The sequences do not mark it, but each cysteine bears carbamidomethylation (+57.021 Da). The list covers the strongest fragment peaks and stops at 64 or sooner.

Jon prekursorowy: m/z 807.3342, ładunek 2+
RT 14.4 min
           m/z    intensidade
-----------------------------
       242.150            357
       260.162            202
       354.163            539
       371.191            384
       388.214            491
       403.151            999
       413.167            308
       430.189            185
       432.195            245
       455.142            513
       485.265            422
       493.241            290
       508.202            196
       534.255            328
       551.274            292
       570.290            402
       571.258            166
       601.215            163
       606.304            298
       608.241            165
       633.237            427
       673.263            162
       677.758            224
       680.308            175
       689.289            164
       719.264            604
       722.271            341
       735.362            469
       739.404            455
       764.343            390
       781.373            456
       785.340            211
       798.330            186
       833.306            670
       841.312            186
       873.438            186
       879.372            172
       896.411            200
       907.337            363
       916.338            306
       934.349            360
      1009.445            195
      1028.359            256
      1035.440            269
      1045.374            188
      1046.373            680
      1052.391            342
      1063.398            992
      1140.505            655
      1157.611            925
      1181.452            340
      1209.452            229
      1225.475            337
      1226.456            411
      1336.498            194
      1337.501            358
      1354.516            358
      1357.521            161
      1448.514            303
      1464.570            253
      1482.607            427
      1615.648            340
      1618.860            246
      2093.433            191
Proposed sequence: AETECQNTEYQQL (0.99)
Modified residues: only the fixed ones
Molecular formula: C65H100N18O28S
Monoisotopic mass: 1612.6675 Da
Mass error: -8.5 ppm
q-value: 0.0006
Measured neutral mass: 1612.654 Da
Peptide ends: one end was not made by the enzyme
Residues the ladder does not order: A1-Q6
Peaks accounted for:
242.150: y2-H2O
260.162: y2
371.191: y3-NH3
388.214: y3
413.167: b4-H2O
508.202: internal NTEY
534.255: y4-NH3
551.274: y4
719.264: b6
764.343: y6-NH3
781.373: y6
798.330: precursor-H2O 2+
833.306: b7
916.338: b8-H2O
934.349: b8
1045.374: b9-H2O
1046.373: b9-NH3
1063.398: b9
1209.452: b10-NH3
1226.456: b10
1336.498: b11-H2O
1337.501: b11-NH3
1354.516: b11
1464.570: b12-H2O
1482.607: b12

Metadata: Protease for the digest: trypsin. Measurements were performed with timsTOF Pro as the instrument.